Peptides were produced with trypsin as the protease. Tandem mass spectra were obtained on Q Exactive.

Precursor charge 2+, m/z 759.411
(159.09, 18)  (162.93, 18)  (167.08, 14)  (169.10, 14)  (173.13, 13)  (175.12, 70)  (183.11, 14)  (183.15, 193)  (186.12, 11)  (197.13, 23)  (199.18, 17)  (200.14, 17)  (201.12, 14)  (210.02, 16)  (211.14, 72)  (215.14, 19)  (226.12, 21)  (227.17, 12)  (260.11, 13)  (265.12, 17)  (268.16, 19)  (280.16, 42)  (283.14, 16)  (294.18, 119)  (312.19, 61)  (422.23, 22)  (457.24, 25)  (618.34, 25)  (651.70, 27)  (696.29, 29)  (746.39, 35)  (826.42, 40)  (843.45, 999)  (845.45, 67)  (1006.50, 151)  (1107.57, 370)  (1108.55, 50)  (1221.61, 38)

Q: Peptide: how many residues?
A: It contains 14 residues.

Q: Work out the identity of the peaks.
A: 173.13: a2, 175.12: y1, 183.11: b2-H2O, 183.15: internal-PI-CO, 197.13: internal-IT-H2O, 201.12: b2, 211.14: internal-PI, 215.14: internal-IT, 226.12: internal-PQ, 265.12: internal-TY, 280.16: b3-H2O, 283.14: internal-PQG, 294.18: internal-PIT-H2O, 312.19: internal-PIT, 422.23: y8++, 618.34: y6, 746.39: y7, 826.42: y8-NH3, 843.45: y8, 1006.50: y9, 1107.57: y10

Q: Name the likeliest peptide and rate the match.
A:
1. LSPITYPQGLAMAR [very high]